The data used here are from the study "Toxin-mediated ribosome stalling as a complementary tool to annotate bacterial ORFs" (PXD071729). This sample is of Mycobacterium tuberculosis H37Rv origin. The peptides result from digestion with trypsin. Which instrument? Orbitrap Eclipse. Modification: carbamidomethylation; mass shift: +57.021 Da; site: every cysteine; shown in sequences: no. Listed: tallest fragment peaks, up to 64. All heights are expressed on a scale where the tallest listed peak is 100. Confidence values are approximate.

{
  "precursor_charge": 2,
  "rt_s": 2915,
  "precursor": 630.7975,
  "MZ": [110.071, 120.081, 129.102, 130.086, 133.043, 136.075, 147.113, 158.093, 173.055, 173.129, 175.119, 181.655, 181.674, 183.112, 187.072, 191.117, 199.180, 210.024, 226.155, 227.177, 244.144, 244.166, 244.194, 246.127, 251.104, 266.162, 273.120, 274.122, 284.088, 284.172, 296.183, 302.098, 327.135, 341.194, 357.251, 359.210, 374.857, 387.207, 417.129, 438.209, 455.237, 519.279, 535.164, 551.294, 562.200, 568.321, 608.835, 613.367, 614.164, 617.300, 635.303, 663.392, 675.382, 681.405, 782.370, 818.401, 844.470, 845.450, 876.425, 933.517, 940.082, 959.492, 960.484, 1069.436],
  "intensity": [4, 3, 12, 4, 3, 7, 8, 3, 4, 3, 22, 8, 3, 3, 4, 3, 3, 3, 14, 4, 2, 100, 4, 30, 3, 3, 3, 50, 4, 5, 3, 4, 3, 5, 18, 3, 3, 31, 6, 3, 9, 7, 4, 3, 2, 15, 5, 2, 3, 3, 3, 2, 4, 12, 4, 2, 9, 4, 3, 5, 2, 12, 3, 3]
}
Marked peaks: y1+ = 147.113, y2+ = 284.172, y3+ = 341.194, y4+ = 455.237, y5+ = 568.321, y6+ = 681.405, y7+ = 844.470, y8+ = 959.492, b2+ = 173.055, b3+ = 302.098, b4+ = 417.129, y1-H2O+ = 129.102, y1-NH3+ = 130.086, y2-H2O+ = 266.162, y4-NH3+ = 438.209, y5-NH3+ = 551.294, b3-H2O+ = 284.088, immonium H = 110.071, immonium Y = 136.075
Shortlist:
1. DGEDYILNGHK - confident
Monoisotopic mass: 1259.5782 Da
Matched intensity: 25%
Measured neutral mass: 1259.580 Da